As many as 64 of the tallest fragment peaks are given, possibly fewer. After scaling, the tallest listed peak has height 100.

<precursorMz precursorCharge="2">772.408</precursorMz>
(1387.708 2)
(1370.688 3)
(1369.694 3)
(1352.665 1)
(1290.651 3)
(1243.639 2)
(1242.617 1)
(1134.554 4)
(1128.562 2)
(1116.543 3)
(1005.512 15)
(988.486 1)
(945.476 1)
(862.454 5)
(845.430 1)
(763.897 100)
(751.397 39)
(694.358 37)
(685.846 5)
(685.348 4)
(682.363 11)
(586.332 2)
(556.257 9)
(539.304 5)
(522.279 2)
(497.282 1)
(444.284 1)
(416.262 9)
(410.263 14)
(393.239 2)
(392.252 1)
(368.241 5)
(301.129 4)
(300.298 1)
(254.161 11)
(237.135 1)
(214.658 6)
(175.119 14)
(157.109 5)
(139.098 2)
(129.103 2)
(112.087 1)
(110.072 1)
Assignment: RPREPPEHELQR [confident, 99%]
Modified residues: none; Molecular formula: C65H106N24O20; Bonds covered: 7 of 11; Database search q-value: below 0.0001; Protein match: Retinitis pigmentosa 9 protein homolog (rp9, P97762); Stretches of unproven order: P5-E7, H8-E9, L10-Q11
Peaks accounted for:
(1387.708 2) y11
(1370.688 3) y11-17
(1369.694 3) b11
(1352.665 1) b11-17
(1290.651 3) y10
(1243.639 2) ?
(1242.617 1) ?
(1134.554 4) y9
(1128.562 2) b9
(1116.543 3) y9-18
(1005.512 15) y8
(988.486 1) y8-17
(945.476 1) ?
(862.454 5) b7
(845.430 1) b7-17
(763.897 100) precursor-17^2+
(751.397 39) ?
(694.358 37) y11^2+
(685.846 5) y11-17^2+
(685.348 4) b11^2+
(682.363 11) y5
(586.332 2) ?
(556.257 9) ?
(539.304 5) b4
(522.279 2) b4-17
(497.282 1) ?
(444.284 1) ?
(416.262 9) y3
(410.263 14) b3
(393.239 2) b3-17
(392.252 1) b3-18
(368.241 5) ?
(301.129 4) ?
(300.298 1) ?
(254.161 11) b2
(237.135 1) b2-17
(214.658 6) ?
(175.119 14) y1
(157.109 5) y1-18
(139.098 2) ?
(129.103 2) ?
(112.087 1) imm. R-17
(110.072 1) imm. H

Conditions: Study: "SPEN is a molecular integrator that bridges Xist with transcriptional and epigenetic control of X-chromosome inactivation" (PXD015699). Origin (species): Mus musculus. The sample: material: nuclear extract; extract: GFP-trap immunoprecipitate. Digested with trypsin. Instrument used: Q Exactive HF-X. Fragmentation used: HCD.